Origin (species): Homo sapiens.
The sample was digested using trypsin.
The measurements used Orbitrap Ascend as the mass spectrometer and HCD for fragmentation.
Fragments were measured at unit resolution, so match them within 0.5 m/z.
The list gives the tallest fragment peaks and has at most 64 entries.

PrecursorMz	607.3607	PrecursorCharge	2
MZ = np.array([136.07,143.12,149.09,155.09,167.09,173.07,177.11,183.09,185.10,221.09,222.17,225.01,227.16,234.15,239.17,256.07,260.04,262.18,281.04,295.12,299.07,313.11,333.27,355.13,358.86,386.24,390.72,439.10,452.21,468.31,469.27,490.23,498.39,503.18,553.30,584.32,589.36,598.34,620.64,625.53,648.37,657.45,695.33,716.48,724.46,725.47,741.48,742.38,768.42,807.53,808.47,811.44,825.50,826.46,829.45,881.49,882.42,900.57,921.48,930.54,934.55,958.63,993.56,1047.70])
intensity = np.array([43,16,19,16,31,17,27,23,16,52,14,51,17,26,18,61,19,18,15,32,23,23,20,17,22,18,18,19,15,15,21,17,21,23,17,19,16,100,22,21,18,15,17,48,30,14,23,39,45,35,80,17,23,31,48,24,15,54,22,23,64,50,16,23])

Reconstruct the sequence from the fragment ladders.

The uncharged mass of the precursor at m/z 607.3607 (2+) is 1212.707 Da.

y series, reading in from the C-terminus, initial value water plus a proton (19.018):
y 185.10: +166.08 = a stretch that the mass alone does not identify
y 256.07: +70.97 = A
y 498.39: +242.32 = a gap that fits E + L/I, or K/Q + N (order open)
y 724.46: +226.07 = a gap that fits E + P, or L/I + L/I (order open)
y 934.55: +210.09 = a gap that fits L/I + P (order open)
y 1047.70: +113.15 = L/I
Mass difference, last y ion to MH+: 166.01 = a stretch that the mass alone does not identify

Beginning at a proton (1.007), read the b ions from the N-terminus:
b 490.23: +489.22 = a stretch that the mass alone does not identify
b 716.48: +226.25 = a gap that fits E + P, or L/I + L/I (order open)
b 829.45: +112.97 = L/I
b 958.63: +129.18 = E
The last b ion falls 237.07 short of MH+ minus water, which corresponds to a stretch that the mass alone does not identify

These singly charged ions give only part of the sequence: (166.01 Da)L(210.09 Da)(226.25 Da)LEA(166.08 Da). L is written for L/I.

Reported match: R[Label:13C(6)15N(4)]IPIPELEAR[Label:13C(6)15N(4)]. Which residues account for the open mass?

166.01 = R[Label:13C(6)15N(4)] (calculated 166.109)
210.09 = PI (calculated 210.137)
226.25 = PE (calculated 226.095)
166.08 = R[Label:13C(6)15N(4)] (calculated 166.109)
Whole peptide: calculated 1212.709 Da, measured 1212.707.

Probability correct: 0.99
Ions assigned: [(185.10, "y1"), (256.07, "y2"), (498.39, "y4"), (724.46, "y6"), (934.55, "y8"), (1047.70, "y9"), (490.23, "b4"), (716.48, "b6"), (358.86, "b6^2+"), (829.45, "b7"), (958.63, "b8"), (167.09, "y1-H2O"), (239.17, "y2-NH3"), (262.18, "b2-H2O"), (811.44, "b7-H2O"), (598.34, "parent-H2O^2+"), (725.47, "y6 isotope")]